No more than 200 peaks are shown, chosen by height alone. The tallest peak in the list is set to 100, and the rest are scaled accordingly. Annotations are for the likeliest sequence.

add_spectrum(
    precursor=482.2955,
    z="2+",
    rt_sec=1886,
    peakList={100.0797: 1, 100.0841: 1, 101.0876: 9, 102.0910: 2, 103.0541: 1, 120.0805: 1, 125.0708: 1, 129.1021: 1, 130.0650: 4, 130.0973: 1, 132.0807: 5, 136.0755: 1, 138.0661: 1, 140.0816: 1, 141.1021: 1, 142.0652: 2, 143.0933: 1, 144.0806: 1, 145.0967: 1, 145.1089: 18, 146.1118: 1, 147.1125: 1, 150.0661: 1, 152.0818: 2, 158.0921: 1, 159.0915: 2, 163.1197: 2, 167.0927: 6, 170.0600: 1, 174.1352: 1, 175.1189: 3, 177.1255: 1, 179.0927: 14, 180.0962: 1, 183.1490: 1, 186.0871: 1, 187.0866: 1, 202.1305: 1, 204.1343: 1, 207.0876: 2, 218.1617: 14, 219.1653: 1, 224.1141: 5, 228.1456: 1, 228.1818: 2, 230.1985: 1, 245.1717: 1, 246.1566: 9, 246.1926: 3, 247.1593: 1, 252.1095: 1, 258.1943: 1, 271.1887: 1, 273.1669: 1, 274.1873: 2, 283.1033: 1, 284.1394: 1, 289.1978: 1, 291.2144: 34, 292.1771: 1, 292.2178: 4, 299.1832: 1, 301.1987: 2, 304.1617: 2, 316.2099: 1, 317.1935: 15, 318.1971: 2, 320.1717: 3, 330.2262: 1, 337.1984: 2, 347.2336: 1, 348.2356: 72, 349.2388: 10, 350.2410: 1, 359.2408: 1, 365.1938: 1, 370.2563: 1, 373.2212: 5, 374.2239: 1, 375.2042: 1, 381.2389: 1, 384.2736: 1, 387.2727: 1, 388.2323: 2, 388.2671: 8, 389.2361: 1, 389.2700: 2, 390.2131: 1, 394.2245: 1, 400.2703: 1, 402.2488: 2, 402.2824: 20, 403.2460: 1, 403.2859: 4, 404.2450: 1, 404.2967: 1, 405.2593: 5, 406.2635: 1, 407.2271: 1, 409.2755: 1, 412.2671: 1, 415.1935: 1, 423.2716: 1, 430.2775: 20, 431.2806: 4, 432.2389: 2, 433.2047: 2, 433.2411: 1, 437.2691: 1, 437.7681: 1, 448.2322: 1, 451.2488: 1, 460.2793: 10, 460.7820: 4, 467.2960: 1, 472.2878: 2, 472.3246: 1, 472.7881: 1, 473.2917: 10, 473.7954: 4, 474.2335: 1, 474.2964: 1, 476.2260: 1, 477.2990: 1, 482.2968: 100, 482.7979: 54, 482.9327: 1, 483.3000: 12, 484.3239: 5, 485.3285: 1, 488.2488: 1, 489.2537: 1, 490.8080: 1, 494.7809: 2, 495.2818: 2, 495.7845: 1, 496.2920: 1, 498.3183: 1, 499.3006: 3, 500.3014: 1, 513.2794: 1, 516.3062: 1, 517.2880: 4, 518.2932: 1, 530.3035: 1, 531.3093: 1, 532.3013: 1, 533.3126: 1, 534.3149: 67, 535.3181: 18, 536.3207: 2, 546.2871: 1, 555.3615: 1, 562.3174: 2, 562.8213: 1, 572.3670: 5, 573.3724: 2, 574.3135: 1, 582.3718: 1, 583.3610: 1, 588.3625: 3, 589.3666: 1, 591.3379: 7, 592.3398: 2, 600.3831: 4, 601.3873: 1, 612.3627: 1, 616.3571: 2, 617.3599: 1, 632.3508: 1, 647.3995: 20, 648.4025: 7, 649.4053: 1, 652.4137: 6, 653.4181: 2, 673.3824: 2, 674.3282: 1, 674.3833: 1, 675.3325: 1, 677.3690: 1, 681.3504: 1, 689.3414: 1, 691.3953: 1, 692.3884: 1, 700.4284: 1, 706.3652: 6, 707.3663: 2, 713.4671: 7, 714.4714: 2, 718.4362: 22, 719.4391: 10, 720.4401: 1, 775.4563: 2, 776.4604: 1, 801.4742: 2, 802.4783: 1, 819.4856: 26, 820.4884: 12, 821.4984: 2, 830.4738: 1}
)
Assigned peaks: 175.1189 [y1], 246.1566 [y2], 317.1935 [y3], 430.2775 [y4], 292.1771 [b1], 405.2593 [b2], 534.3149 [b3], 647.3995 [b4], 718.4362 [b5], 158.0921 [y1-17], 228.1456 [y2-18], 299.1832 [y3-18], 412.2671 [y4-18], 700.4284 [b5-18], 473.2917 [prec-18(2+)], 120.0805 [Imm-F], 145.1089 [cleaved tag], 146.1118 [cleaved tag 13C], 247.1593 [y2 13C], 318.1971 [y3 13C], 406.2635 [b2 13C], 431.2806 [y4 13C], 473.7954 [prec-18(2+) 13C], 474.2964 [prec-18(2+) 13C2], 535.3181 [b3 13C], 536.3207 [b3 13C2], 648.4025 [b4 13C], 649.4053 [b4 13C2], 719.4391 [b5 13C], 720.4401 [b5 13C2]
Proposed sequence: [+144.1021]-FIEIAAR
Probability correct: 90%
Chemical formula: C42[13C]3H74N11[15N]O11
Calculated mass: 962.5671 Da
Bonds covered: 6 of 6
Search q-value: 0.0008
From protein: Heterogeneous nuclear ribonucleoprotein U (HNRNPU, Q00839)
Residues: 566-572
Species: Homo sapiens
Observed mass: 962.576 Da
Residues whose order the peaks leave open: none

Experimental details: Origin (species): Homo sapiens. Sample conditions: material: brain vessel tissue; groups in itraq mix: control and three intracranial aneurysm subgroups (pooled). Protease used: trypsin. MS/MS on LTQ Orbitrap, fragmentation by HCD.